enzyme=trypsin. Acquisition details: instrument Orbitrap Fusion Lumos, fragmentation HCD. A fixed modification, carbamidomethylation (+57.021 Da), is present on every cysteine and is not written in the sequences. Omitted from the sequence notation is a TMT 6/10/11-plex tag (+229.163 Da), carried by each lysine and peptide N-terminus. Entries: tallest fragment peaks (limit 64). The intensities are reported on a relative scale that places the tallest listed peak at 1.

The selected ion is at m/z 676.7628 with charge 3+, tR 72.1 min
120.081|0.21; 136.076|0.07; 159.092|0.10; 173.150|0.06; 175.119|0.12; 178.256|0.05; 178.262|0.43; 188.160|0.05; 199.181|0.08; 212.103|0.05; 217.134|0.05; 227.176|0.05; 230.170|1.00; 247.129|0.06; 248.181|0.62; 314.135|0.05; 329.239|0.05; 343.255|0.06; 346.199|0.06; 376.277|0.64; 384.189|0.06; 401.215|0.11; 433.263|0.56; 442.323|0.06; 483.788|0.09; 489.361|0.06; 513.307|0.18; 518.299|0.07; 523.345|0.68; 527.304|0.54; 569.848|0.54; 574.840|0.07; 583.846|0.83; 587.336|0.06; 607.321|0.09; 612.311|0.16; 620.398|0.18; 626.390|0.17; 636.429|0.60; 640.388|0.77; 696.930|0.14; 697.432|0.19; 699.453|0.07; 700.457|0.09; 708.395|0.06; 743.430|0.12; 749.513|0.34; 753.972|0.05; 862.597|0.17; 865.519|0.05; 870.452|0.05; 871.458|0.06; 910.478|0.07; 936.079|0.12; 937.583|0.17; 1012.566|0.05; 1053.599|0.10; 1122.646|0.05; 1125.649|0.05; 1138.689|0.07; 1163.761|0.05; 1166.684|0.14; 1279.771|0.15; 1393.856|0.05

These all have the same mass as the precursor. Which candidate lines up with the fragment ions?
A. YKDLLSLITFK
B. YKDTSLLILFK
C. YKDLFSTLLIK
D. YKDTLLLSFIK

Option B: YKDTSLLILFK. Match counts for b and y ions: 6 for A, 16 for B, 6 for C and 8 for D.

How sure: 99%
Labelled peaks:
- 376.277: y1+
- 523.345: y2+
- 636.429: y3+
- 749.513: y4+
- 862.597: y5+
- 1163.761: y8+
- 865.519: b3+
- 433.263: b3++
- 483.788: b4++
- 1053.599: b5+
- 527.304: b5++
- 1166.684: b6+
- 583.846: b6++
- 1279.771: b7+
- 640.388: b7++
- 696.930: b8++
- 518.299: b5-H2O++
- 574.840: b6-H2O++
- 1138.689: a6+
- 199.181: LL-CO internal
- 227.176: LL internal
- 120.081: imm. F
- 136.076: imm. Y
- 230.170: intact tag
- 697.432: b8++ M+1